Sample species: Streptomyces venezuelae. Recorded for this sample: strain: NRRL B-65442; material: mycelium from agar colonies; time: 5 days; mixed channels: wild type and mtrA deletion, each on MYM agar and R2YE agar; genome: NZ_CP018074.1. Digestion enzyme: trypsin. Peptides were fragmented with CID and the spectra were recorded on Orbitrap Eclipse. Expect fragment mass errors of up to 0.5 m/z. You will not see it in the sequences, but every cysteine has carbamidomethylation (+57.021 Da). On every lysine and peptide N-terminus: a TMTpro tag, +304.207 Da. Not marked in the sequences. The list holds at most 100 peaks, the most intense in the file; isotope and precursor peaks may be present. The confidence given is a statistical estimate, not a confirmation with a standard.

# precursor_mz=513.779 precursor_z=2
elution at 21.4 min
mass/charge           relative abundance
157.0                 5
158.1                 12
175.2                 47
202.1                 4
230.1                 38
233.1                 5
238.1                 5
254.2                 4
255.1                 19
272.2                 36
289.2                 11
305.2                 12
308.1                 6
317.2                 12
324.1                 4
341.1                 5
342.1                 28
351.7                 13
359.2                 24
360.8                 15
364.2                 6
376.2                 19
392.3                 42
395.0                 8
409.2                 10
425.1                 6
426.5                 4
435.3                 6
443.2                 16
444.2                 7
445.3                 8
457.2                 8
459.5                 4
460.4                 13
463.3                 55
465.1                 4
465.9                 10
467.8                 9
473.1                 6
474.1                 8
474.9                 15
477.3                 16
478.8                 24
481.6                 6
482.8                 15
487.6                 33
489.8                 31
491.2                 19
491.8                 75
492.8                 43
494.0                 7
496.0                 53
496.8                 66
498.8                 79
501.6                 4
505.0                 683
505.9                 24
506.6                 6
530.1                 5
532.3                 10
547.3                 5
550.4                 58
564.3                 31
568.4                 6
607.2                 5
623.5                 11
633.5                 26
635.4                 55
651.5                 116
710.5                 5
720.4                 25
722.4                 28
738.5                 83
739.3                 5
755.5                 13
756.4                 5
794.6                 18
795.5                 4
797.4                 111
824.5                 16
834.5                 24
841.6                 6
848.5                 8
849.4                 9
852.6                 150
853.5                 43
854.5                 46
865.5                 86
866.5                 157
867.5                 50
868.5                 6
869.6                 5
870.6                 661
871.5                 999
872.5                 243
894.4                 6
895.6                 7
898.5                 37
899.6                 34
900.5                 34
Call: SASTSNR
ID confidence: 0.99
Molecular formula: C34[13C]7H72N12[15N]2O16; Calculated mass: 1025.5426 Da; Protein match: 3-isopropylmalate dehydratase large subunit (leuC, A0A5P2D0H8); Position in protein: 424-430; Observed mass: 1025.543 Da
Fragment ions:
175.2,y_1+
272.2,y_2-NH3+
359.2,y_3-NH3+
392.3,b_1+
463.3,b_2+
505.0,precursor-H2O++
550.4,b_3+
564.3,y_5+
633.5,b_4-H2O+
635.4,y_6+
651.5,b_4+
738.5,b_5+
739.3,b_5+ isotope
834.5,b_6-H2O+
852.6,b_6+
853.5,b_6+ isotope